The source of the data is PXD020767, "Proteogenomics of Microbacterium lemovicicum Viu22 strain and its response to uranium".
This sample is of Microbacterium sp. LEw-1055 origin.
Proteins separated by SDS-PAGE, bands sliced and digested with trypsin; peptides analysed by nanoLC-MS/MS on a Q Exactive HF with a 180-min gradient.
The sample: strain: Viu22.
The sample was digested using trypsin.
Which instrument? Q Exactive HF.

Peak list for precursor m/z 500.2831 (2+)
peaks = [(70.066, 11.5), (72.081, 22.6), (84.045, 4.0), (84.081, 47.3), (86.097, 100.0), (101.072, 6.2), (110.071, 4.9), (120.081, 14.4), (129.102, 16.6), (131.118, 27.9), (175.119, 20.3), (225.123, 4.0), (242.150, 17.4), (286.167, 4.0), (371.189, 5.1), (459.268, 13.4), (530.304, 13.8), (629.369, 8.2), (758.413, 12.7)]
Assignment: IQEVAGQVR - secure
Modifications: none
Elemental formula: C42H74N14O14
Monoisotopic mass: 998.5509 Da
Mass error: +0.8 ppm
Bond coverage: 5 of 8
Explained peaks: {"y1": 175.119, "y4": 459.268, "y5": 530.304, "y6": 629.369, "y7": 758.413, "b2": 242.150, "b3": 371.189, "b2-NH3": 225.123, "V immonium": 72.081, "E-H2O immonium": 84.045, "L/I immonium": 86.097, "Q immonium": 101.072}